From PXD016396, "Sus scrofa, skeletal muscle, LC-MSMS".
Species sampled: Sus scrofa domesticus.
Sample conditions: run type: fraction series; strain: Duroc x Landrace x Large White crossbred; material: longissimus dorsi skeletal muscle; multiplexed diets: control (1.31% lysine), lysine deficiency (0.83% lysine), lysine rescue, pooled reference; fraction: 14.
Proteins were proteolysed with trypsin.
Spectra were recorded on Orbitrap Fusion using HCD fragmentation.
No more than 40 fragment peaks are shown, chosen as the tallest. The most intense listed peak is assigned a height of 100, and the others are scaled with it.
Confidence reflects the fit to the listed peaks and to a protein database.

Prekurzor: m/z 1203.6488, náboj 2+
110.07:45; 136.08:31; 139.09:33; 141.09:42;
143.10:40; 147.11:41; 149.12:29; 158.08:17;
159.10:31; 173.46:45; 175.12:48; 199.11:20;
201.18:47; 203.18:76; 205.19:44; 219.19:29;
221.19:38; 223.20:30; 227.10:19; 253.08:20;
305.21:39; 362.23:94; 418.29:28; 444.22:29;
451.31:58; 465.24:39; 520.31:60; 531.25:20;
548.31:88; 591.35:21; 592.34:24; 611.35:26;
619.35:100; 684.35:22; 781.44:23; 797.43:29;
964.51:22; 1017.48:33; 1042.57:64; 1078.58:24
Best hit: (+304.21)-GWAPTFIGYSLQGLC(+57.02)K(+304.21)
P(correct): 90%
Modifications: an iTRAQ 8-plex tag on the N-terminus, carbamidomethylation on C15 and an iTRAQ 8-plex tag on K16
Chemical formula: C98[13C]14H172N26[15N]2O28S
Monoisotopic mass: 2405.3027 Da
Bonds covered: 7 of 15
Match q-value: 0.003
Residues the ladder does not order: P4-F6, I7-Q12, G13-L14
Peak identities: imm(Y) (136.08); b1 (362.23); y1 (451.31); a2 (520.31); b2 (548.31); a3 (591.35); y2 (611.35); b3 (619.35); y4 (781.44); b6 (964.51)